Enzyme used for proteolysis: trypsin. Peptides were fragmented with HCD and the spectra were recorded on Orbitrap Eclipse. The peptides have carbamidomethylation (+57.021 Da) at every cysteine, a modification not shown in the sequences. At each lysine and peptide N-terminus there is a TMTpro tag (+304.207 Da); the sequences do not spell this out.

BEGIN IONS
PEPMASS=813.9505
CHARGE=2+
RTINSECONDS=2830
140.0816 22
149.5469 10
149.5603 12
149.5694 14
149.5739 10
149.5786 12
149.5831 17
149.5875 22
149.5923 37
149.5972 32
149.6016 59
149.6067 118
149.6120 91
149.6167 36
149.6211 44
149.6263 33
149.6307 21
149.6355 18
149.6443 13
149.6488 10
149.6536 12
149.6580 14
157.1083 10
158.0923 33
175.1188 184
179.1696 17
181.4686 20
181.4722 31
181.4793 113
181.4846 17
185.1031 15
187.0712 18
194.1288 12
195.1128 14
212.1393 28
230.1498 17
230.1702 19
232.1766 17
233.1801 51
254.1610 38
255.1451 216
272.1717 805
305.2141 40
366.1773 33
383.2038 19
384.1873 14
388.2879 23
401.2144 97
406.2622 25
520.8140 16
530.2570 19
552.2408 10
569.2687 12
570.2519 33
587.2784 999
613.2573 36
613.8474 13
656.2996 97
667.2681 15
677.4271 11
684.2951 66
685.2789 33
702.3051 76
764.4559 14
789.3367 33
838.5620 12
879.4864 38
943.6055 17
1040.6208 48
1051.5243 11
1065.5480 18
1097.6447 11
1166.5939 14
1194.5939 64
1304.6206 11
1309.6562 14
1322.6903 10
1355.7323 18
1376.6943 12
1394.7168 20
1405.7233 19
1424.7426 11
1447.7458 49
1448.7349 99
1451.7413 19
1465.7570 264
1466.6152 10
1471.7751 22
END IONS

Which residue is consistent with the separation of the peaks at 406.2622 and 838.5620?
The spacing comes out at 432.2998. That corresponds to lysine (K) with a TMTpro tag, residue mass 432.3021.

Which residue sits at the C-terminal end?
Arginine [R].

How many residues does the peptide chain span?
It has 9 residues.

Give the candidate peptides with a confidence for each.
TKSN[+0.9840]GEEPR
Posterior probability: 99%

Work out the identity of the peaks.
- 175.1188: y1+
- 272.1717: y2+
- 401.2144: y3+
- 530.2570: y4+
- 587.2784: y5+
- 702.3051: y6+
- 789.3367: y7+
- 406.2622: b1+
- 838.5620: b2+
- 1040.6208: b4+
- 520.8140: b4++
- 1097.6447: b5+
- 613.8474: b6++
- 1355.7323: b7+
- 157.1083: y1-H2O+
- 158.0923: y1-NH3+
- 254.1610: y2-H2O+
- 255.1451: y2-NH3+
- 383.2038: y3-H2O+
- 384.1873: y3-NH3+
- 569.2687: y5-H2O+
- 570.2519: y5-NH3+
- 684.2951: y6-H2O+
- 685.2789: y6-NH3+
- 187.0712: internal GE
- 305.2141: cleaved tag